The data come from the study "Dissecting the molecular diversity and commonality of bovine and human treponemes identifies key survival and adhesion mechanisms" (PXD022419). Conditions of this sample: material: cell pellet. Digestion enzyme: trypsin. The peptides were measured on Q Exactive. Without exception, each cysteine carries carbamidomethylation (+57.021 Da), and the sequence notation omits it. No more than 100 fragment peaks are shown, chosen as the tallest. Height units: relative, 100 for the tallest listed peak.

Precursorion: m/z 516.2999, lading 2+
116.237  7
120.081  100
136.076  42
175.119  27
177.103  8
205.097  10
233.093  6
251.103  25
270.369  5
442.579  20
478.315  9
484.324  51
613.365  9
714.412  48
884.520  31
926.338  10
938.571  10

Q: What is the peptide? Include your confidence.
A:
#1 FGLTEPVIR [99%]

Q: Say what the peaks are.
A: 120.081 is imm(F), 175.119 is y1, 177.103 is a2, 205.097 is b2, 484.324 is y4, 613.365 is y5, 714.412 is y6, 884.520 is y8